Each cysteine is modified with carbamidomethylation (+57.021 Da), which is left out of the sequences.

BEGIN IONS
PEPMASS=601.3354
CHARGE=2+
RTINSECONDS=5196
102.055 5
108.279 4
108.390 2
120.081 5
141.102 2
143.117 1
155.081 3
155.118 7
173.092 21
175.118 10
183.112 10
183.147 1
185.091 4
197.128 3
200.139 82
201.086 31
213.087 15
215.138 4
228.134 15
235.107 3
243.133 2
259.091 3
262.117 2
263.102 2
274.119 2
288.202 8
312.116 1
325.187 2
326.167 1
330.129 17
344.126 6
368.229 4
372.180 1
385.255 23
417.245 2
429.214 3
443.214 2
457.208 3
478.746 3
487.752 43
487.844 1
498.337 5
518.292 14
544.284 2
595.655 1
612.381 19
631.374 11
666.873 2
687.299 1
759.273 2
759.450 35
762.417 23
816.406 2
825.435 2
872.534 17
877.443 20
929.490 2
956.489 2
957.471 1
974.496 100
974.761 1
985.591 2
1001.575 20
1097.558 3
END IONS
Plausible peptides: {"AEELFNIPIR": "99%"}
Chemical formula: C55H88N14O16; Monoisotopic mass: 1200.6503 Da; Intensity explained: 35%; Stretches of unproven order: A1-E2
Explained peaks: 102.06 = E immonium | 120.08 = F immonium | 173.09 = a2+ | 175.12 = y1+ | 201.09 = b2+ | 288.20 = y2+ | 312.12 = b3-H2O+ | 330.13 = b3+ | 368.23 = y3-NH3+ | 385.26 = y3+ | 443.21 = b4+ | 498.34 = y4+ | 612.38 = y5+ | 687.30 = b6-NH3+ | 759.45 = y6+ | 872.53 = y7+ | 1001.58 = y8+
Looks chimeric with: NLPDMLTELR [z=2] - 228.13 = b2+ | 325.19 = b3+ | 417.25 = y3+ | 518.29 = y4+ | 631.37 = y5+ | 762.42 = y6+ | 877.44 = y7+ | 974.50 = y8+

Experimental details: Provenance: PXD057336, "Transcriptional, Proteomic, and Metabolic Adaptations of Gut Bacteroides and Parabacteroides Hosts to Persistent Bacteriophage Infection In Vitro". Proteins were subjected to digestion with trypsin. Instrument used: Orbitrap Exploris 480. Fragmentation used: HCD.